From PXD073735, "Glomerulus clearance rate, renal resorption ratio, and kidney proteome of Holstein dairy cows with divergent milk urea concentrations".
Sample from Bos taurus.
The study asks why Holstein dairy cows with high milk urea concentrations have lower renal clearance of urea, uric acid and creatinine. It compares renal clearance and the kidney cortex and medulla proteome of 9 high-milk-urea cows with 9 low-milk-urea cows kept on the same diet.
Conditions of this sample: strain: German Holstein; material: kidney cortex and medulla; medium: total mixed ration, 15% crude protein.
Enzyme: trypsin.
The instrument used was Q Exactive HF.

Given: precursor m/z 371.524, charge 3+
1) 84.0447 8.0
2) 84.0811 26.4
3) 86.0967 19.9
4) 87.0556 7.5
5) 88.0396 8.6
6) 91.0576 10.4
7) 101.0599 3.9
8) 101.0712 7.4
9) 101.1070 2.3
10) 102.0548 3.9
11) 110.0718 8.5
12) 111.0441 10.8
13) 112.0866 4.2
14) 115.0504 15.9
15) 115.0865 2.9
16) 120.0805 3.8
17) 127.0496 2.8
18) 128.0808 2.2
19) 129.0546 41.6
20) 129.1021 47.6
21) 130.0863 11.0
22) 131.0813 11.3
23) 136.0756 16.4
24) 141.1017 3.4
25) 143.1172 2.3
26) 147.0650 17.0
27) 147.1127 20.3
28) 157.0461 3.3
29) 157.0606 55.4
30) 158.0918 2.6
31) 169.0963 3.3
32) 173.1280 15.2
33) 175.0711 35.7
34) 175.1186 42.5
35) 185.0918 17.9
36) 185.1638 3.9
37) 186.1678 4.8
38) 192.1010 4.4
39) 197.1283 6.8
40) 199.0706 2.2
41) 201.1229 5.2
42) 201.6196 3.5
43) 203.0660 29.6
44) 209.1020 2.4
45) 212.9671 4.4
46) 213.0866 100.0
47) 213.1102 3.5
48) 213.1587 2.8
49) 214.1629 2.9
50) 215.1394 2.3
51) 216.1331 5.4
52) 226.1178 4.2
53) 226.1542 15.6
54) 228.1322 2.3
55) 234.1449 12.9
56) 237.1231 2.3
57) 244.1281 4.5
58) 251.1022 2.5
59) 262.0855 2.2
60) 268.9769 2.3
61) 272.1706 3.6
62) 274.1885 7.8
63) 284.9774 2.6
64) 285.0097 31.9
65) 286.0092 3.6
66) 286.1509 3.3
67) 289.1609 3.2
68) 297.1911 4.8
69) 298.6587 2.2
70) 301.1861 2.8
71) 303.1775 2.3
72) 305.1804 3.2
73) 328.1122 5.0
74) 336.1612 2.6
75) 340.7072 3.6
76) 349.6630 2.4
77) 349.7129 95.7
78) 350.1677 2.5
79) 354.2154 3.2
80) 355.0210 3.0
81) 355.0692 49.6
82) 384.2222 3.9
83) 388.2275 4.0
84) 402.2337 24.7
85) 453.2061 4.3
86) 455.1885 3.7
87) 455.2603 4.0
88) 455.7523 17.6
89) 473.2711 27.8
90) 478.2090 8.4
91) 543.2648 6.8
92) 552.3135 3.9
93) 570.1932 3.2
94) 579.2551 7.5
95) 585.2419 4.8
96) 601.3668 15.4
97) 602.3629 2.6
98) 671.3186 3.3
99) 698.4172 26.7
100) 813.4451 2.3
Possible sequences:
* SDPDPKAPASK (99%)
Molecular formula: C47H77N13O18
Bonds covered: 9 of 10
Source protein: Medium-chain specific acyl-CoA dehydrogenase, mitochondrial (ACADM, Q3SZB4)
Species: Bos taurus
Observed mass: 1111.550 Da
Order taken from the database: S1-D2
Fragment matches: immonium K-NH3 at 84.0811, immonium D at 88.0396, immonium K at 101.1070, y1-H2O at 129.1021, y1-NH3 at 130.0863, y1 at 147.1127, a2 at 175.0711, y4^2 at 201.6196, b2 at 203.0660, y2-H2O at 216.1331, y5-H2O^2 at 228.1322, y2 at 234.1449, PKA internal at 297.1911, y6^2 at 301.1861, y3 at 305.1804, DPD internal at 328.1122, y7-H2O^2 at 340.7072, y7^2 at 349.7129, y4-H2O at 384.2222, y4 at 402.2337, y5-H2O at 455.2603, y9^2 at 455.7523, y5 at 473.2711, PKAPAS internal at 552.3135, y6 at 601.3668, y7 at 698.4172, y8 at 813.4451